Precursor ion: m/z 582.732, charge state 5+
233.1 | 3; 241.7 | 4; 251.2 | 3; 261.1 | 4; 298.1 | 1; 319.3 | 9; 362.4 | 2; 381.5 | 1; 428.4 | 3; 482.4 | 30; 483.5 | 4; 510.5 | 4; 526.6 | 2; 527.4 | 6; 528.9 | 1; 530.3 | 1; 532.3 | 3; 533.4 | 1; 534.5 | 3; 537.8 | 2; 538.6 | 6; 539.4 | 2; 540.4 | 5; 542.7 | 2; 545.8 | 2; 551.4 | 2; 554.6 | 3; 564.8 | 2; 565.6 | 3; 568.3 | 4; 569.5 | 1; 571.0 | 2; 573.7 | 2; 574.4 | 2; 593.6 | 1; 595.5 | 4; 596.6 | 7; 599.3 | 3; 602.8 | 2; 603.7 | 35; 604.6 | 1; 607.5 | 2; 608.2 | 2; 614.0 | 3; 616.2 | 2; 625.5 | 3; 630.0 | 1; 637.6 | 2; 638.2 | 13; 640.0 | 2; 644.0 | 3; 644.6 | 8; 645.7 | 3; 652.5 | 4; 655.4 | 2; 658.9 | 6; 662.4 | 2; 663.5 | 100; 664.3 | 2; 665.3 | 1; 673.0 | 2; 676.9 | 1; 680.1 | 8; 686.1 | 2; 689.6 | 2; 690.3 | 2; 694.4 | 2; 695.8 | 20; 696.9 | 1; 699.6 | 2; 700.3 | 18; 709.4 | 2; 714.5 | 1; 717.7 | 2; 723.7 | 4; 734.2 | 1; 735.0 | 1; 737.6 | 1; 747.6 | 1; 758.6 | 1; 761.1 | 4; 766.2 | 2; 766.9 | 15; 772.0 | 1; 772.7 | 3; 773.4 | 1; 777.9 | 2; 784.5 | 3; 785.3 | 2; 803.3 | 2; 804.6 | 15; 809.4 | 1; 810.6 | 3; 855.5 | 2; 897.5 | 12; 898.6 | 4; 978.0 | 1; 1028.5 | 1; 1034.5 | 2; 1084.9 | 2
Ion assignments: {"482.4": "y4", "766.9": "b19-18^3 or b19-17^3", "804.6": "b7-18", "319.3": "y3", "644.6": "b11-18^2", "595.5": "y5", "483.5": "y4 iso1", "855.5": "y7"}
Hits:
- IFTPLLHQIELEK[+57.0215]PKPIPYIYGSR (tentative)
- IFTPLLHQIELE[+57.0215]KPKPIPYIYGSR (doubtful)
- IFTPLLHQIE[+57.0215]LEKPKPIPYIYGSR (doubtful)
Observed mass: 2908.624 Da

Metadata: Source organism: Homo sapiens. The proteins had been digested by trypsin. Spectra were recorded on LTQ Orbitrap using CID fragmentation. Fragment m/z values are accurate only to about 0.5.